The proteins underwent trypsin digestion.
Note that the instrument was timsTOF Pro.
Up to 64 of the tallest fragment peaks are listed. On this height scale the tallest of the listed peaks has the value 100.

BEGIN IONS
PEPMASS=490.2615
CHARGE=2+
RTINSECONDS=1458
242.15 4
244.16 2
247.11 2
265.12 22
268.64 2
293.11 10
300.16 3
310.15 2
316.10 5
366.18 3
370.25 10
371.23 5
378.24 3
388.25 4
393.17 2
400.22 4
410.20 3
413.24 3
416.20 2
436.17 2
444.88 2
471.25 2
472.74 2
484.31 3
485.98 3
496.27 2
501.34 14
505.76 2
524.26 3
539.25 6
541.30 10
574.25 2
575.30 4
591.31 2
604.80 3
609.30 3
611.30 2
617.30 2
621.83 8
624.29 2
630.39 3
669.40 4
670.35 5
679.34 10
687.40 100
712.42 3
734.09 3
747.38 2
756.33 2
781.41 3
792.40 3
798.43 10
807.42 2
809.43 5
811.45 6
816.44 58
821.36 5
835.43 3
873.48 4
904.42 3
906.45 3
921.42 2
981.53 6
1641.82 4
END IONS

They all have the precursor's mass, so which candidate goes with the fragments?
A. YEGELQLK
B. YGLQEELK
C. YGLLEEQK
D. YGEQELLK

A.

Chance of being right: 99%
Matched peaks:
y6	687.40
y7	816.44
a2	265.12
y4	501.34
b2	293.11
y3-H2O	370.25
y7-H2O	798.43
y3-NH3	371.23
y3	388.25
internal LQ	242.15
y6-H2O	669.40
y5	630.39
internal GEL	300.16
y4-NH3	484.31
b5-H2O	574.25